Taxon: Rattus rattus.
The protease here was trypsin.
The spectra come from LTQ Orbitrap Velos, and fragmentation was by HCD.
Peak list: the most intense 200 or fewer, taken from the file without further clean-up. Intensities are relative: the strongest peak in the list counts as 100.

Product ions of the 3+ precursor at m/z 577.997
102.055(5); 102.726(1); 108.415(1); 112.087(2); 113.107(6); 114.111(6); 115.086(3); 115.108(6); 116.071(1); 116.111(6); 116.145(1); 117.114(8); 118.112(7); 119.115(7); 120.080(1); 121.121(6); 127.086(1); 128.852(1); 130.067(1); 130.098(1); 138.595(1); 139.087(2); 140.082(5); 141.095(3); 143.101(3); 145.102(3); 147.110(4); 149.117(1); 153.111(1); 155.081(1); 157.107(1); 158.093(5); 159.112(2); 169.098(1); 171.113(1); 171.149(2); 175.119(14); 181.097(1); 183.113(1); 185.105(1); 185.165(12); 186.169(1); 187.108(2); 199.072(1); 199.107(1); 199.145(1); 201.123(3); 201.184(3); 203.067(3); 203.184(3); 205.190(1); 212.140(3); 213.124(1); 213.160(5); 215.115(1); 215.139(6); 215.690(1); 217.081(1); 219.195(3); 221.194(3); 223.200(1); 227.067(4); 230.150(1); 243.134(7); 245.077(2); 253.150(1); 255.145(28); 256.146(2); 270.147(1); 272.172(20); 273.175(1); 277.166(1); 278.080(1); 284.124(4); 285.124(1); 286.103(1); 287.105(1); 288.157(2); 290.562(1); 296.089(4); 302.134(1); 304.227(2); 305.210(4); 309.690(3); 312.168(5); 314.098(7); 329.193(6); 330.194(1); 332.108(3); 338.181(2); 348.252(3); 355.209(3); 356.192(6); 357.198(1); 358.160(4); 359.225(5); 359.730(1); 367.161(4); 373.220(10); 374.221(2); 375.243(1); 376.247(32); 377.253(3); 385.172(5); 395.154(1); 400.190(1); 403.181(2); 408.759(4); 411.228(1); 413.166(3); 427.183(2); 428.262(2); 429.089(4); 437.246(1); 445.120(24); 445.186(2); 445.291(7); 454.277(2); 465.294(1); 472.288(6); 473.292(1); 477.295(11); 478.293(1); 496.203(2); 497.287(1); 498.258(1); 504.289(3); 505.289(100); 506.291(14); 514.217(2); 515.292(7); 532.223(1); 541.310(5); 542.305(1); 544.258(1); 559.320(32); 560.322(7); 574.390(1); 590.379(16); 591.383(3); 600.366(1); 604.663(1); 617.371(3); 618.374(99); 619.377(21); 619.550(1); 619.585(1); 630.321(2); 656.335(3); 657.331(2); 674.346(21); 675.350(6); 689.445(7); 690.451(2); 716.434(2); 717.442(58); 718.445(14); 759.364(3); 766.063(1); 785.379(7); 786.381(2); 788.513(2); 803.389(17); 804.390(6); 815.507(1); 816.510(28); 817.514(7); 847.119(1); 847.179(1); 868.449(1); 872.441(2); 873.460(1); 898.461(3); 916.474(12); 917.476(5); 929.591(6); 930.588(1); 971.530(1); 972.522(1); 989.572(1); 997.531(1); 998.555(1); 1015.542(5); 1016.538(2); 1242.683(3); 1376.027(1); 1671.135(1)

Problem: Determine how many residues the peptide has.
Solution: The peptide has 13 residues.

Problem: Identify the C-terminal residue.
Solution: Arginine [R].

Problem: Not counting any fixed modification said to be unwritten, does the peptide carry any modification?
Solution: Yes. Modification list: an iTRAQ 8-plex tag on the N-terminus.

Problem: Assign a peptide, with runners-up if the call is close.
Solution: [+304.2054]-AELVVIEDSVTPR - high

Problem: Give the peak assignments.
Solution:
y1 175.119
y2 272.172
y3 373.220
y4 472.288
y5 559.320
y6 674.346
y7 803.389
y8 916.474
y9 1015.542
b1 376.247
b2 505.289
b3 618.374
b4 717.442
b5 816.510
b6 929.591
y1-H2O 157.107
y1-NH3 158.093
y2-NH3 255.145
y3-H2O 355.209
y3-NH3 356.192
y4-H2O 454.277
y5-H2O 541.310
y6-H2O 656.335
y7-H2O 785.379
y8-H2O 898.461
y9-H2O 997.531
b3-H2O 600.366
b9-H2O 1242.683
a1 348.252
a2 477.295
a3 590.379
a4 689.445
a5 788.513
internal SV-CO 159.112
internal SV-H2O 169.098
internal TP-CO 171.113
internal VV-CO 171.149
internal TP-H2O 181.097
internal VT-H2O 183.113
internal LV-CO 185.165
internal SV 187.108
internal TP 199.107
internal VV 199.145
internal VT 201.123
internal DS 203.067
internal LV 213.160
internal EL-CO 215.139
internal ED-CO 217.081
internal ED-H2O 227.067
internal EL 243.134
internal ED 245.077
internal SVT-H2O 270.147
internal DSV-H2O 284.124
internal SVT 288.157
internal DSV 302.134
internal EDS-H2O 314.098
internal EDS 332.108
internal IED 358.160
internal DSVT 403.181
internal IEDS 445.186
imm. E 102.055
imm. R-NH3 112.087
tag ion 305.210
tag reporter 113.107
tag reporter 114.111
tag reporter 115.108
tag reporter 116.111
tag reporter 117.114
tag reporter 118.112
tag reporter 119.115
tag reporter 121.121
internal LV-CO iso1 186.169
y2-NH3 iso1 256.146
y2 iso1 273.175
internal DSV-H2O iso1 285.124
y3-NH3 iso1 357.198
y3 iso1 374.221
b1 iso1 377.253
y4 iso1 473.292
a2 iso1 478.293
b2 iso1 506.291
y5-H2O iso1 542.305
y5 iso1 560.322
a3 iso1 591.383
b3 iso1 619.377
y6-H2O iso1 657.331
y6 iso1 675.350
a4 iso1 690.451
b4 iso1 718.445
y7-H2O iso1 786.381
y7 iso1 804.390
b5 iso1 817.514
y8 iso1 917.476
b6 iso1 930.588
y9 iso1 1016.538